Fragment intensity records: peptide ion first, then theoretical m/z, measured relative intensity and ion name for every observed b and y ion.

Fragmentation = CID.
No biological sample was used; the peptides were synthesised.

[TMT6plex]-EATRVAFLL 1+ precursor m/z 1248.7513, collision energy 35
```text
• 359.213(3) b1
• 430.250(6) b2
• 531.298(7) b3
• 687.399(19) b4
• 718.461(5) y6
• 786.467(5) b5
• 819.509(5) y7
• 857.504(7) b6
• 890.546(100) y8
• 1004.573(22) b7
• 1117.657(43) b8
```

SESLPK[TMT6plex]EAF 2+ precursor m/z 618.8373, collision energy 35
```text
• 217.082(7) b2
• 237.123(2) y2
• 304.114(8) b3
• 366.166(2) y3
• 410.742(21) y5^2
• 417.198(9) b4
• 436.258(6) b6^2
• 467.284(11) y6^2
• 500.779(9) b7^2
• 510.800(18) y7^2
• 514.251(2) b5
• 536.298(55) b8^2
• 575.321(2) y8^2
• 723.424(3) y4
• 820.477(100) y5
• 871.509(4) b6
• 933.561(4) y6
• 1000.551(3) b7
• 1020.593(6) y7
```

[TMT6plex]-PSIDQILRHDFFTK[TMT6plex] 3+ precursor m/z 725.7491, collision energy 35
```text
• 376.276(8) y1
• 386.234(1) y4^2
• 414.255(3) b2
• 477.323(7) y2
• 512.277(3) y6^2
• 527.339(2) b3
• 576.851(14) b8^2
• 590.327(4) y7^2
• 624.392(8) y3
• 642.366(47) b4
• 645.380(6) b9^2
• 646.869(4) y8^2
• 703.411(100) y9^2
• 767.441(36) y10^2
• 770.425(6) b5
• 771.460(50) y4
• 776.428(5) b11^2
• 824.954(8) y11^2
• 849.962(2) b12^2
• 881.496(4) y12^2
• 883.509(5) b6
• 886.487(10) y5
• 900.486(4) b13^2
• 925.012(6) y13^2
• 996.593(4) b7
• 1023.546(12) y6
• 1152.694(1) b8
• 1292.731(3) y8
• 1404.780(1) b10
```

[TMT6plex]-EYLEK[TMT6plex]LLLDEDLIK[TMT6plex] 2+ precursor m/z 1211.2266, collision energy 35
```text
• 359.213(5) b1
• 376.276(31) y1
• 489.360(17) y2
• 522.276(12) b2
• 602.444(80) y3
• 635.360(12) b3
• 674.418(8) b7^2
• 717.471(18) y4
• 730.960(7) b8^2
• 764.403(19) b4
• 788.474(18) b9^2
• 829.529(19) y10^2
• 846.513(79) y5
• 852.995(6) b10^2
• 894.050(6) y11^2
• 910.508(43) b11^2
• 950.592(4) y12^2
• 961.540(39) y6
• 967.050(22) b12^2
• 1023.592(10) b13^2
• 1032.124(49) y13^2
• 1074.624(40) y7
• 1121.661(50) b5
• 1187.708(27) y8
• 1234.745(43) b6
• 1300.792(26) y9
• 1347.829(50) b7
• 1460.913(39) b8
• 1575.940(100) b9
• 1658.050(15) y10
• 1704.982(14) b10
• 1787.093(7) y11
• 1820.009(67) b11
• 1900.177(4) y12
• 1933.093(16) b12
```

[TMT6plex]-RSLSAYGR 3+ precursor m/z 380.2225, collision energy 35
```text
• 116.574(4) y2^2
• 175.119(21) y1
• 193.639(35) b1^2
• 198.106(8) y3^2
• 232.140(23) y2
• 233.624(5) y4^2
• 237.155(27) b2^2
• 277.140(3) y5^2
• 293.697(10) b3^2
• 333.682(5) y6^2
• 337.213(18) b4^2
• 372.732(22) b5^2
• 386.271(3) b1
• 395.204(76) y3
• 454.264(64) b6^2
• 466.241(66) y4
• 473.303(4) b2
• 482.774(100) b7^2
• 553.273(60) y5
• 586.387(3) b3
• 666.357(16) y6
• 673.419(1) b4
• 744.457(7) b5
• 753.389(9) y7
```

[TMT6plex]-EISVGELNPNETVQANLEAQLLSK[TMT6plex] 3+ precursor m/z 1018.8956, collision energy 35
```text
• 359.213(5) b1
• 376.276(45) y1
• 444.789(5) y6^2
• 463.308(63) y2
• 472.297(8) b2
• 559.329(8) b3
• 576.392(37) y3
• 622.874(3) y9^2
• 658.397(18) b4
• 689.476(32) y4
• 715.419(8) b5
• 722.422(8) y11^2
• 771.956(11) y12^2
• 817.534(29) y5
• 822.480(8) y13^2
• 844.461(18) b6
• 887.001(8) y14^2
• 888.572(39) y6
• 944.023(45) y15^2
• 957.545(55) b7
• 992.549(32) y16^2
• 1049.571(13) y17^2
• 1071.588(100) b8
• 1106.113(5) y18^2
• 1130.698(13) y8
• 1168.641(5) b9
• 1170.634(5) y19^2
• 1199.145(3) y20^2
• 1244.741(21) y9
• 1282.684(11) b10
• 1292.195(5) y22^2
• 1315.778(13) y10
• 1348.737(5) y23^2
• 1411.727(21) b11
• 1443.837(16) y11
• 1512.774(8) b12
• 1611.843(24) b13
• 1739.901(8) b14
• 1810.938(8) b15
• 1924.981(3) b16
```

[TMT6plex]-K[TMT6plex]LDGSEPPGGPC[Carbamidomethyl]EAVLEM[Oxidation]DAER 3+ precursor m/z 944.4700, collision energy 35
```text
• 375.199(6) y3
• 408.273(37) b3^2
• 436.784(2) b4^2
• 480.300(6) b5^2
• 544.821(43) b6^2
• 593.348(24) b7^2
• 637.261(6) y5
• 641.874(2) b8^2
• 670.385(10) b9^2
• 698.895(16) b10^2
• 700.512(4) b2
• 718.313(4) y12^2
• 746.824(2) y13^2
• 766.304(10) y6
• 815.539(12) b3
• 827.437(6) b12^2
• 872.561(100) b4
• 879.388(14) y7
• 891.958(18) b13^2
• 927.477(22) b14^2
• 959.593(4) b5
• 977.011(18) b15^2
• 978.456(14) y8
• 1033.553(10) b16^2
• 1049.493(6) y9
• 1088.635(69) b6
• 1098.075(8) b17^2
• 1178.536(2) y10
• 1185.688(2) b7
• 1229.106(10) b19^2
• 1264.624(2) b20^2
• 1329.146(8) b21^2
• 1338.566(8) y11
• 1339.762(6) b9
• 1396.784(6) b10
• 1435.619(6) y12
• 1492.641(2) y13
• 1493.836(2) b11
• 1549.662(4) y14
• 1646.715(4) y15
• 1743.768(8) y16
```